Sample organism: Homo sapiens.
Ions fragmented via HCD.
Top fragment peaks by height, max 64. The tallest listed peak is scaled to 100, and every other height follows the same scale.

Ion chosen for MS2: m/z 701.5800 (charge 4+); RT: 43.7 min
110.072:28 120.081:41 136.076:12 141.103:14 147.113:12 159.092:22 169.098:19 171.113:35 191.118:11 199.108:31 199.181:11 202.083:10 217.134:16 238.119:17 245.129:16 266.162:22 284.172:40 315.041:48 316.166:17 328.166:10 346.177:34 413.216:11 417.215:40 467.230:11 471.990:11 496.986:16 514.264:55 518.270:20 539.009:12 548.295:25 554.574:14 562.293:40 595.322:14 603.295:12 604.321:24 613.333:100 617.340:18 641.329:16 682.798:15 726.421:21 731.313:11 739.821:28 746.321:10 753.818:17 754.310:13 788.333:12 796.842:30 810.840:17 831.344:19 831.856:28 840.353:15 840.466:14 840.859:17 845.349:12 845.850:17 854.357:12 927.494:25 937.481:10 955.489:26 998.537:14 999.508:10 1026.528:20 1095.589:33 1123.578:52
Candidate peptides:
- TPFVWGTTHYSDN(deam)NSPASNIVTEHK - 50%
- TPFVWGTTHYSDNN(deam)SPASNIVTEHK - 45%
Positional isomers that this scan does not fully resolve.
Taxon: Homo sapiens
Peaks accounted for, taking the likeliest candidate:
110.072 28 immonium H
120.081 41 immonium F
136.076 12 immonium Y
141.103 14 internal-PA-CO
147.113 12 y1
159.092 22 immonium W
169.098 19 internal-PA
171.113 35 a2
191.118 11 ?
199.108 31 b2
199.181 11 ?
202.083 10 internal-NS
217.134 16 internal-PF-CO
238.119 17 ?
245.129 16 internal-PF
266.162 22 y2-H2O
284.172 40 y2
315.041 48 ?
316.166 17 ?
328.166 10 b3-H2O
346.177 34 b3
413.216 11 y3
417.215 40 ?
467.230 11 internal-VTEH
471.990 11 ?
496.986 16 ?
514.264 55 y4
518.270 20 ?
539.009 12 ?
548.295 25 y10^2
554.574 14 ?
562.293 40 ?
595.322 14 y5-H2O
603.295 12 ?
604.321 24 ?
613.333 100 y5
617.340 18 ?
641.329 16 ?
682.798 15 ?
726.421 21 y6
731.313 11 ?
739.821 28 ?
746.321 10 ?
753.818 17 ?
754.310 13 ?
788.333 12 ?
796.842 30 ?
810.840 17 ?
831.344 19 ?
831.856 28 ?
840.353 15 ?
840.466 14 y7
840.859 17 ?
845.349 12 ?
845.850 17 ?
854.357 12 ?
927.494 25 y8
937.481 10 ?
955.489 26 ?
998.537 14 y9
999.508 10 ?
1026.528 20 ?
1095.589 33 y10
1123.578 52 ?